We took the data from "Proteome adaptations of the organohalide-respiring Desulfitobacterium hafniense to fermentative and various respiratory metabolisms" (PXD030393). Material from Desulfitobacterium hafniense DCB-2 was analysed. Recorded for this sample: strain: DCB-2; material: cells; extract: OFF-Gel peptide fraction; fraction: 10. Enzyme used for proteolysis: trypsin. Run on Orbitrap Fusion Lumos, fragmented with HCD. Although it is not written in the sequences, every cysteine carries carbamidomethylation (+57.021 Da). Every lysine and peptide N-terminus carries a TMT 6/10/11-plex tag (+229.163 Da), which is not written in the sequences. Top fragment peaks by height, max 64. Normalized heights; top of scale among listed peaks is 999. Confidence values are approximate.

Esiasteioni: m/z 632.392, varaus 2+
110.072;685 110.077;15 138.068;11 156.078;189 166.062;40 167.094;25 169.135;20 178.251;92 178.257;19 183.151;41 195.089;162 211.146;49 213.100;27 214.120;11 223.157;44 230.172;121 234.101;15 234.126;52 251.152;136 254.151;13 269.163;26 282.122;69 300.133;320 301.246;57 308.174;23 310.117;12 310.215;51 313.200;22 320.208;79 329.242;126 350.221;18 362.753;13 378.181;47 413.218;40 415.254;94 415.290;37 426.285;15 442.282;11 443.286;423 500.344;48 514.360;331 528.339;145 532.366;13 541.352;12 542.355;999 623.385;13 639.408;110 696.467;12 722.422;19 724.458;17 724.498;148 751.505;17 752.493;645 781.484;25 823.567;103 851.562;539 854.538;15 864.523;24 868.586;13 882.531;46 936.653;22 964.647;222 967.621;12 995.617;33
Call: VNVPIVLHGS
Match probability: 0.99
Intensity explained: 82%; Species: Desulfitobacterium hafniense; Neutral mass: 1262.769 Da; Termini: one end was not made by the enzyme; Residues the ladder does not order: H8-S10
Interpreted peaks: {"110.072": "Imm-H", "167.094": "internal HG-CO", "183.151": "internal PI-CO", "195.089": "internal HG", "211.146": "internal PI", "214.120": "internal NV", "223.157": "internal LH-CO", "230.172": "cleaved tag", "251.152": "internal LH", "282.122": "y3-H2O", "300.133": "y3", "301.246": "a1", "308.174": "internal LHG", "310.215": "internal VPI", "329.242": "b1", "350.221": "internal VLH", "413.218": "y4", "415.290": "a2", "443.286": "b2", "514.360": "a3", "542.355": "b3", "623.385": "precursor-H2O++", "639.408": "b4", "722.422": "y7", "724.498": "a5", "752.493": "b5", "823.567": "a6", "851.562": "b6", "936.653": "a7", "964.647": "b7"}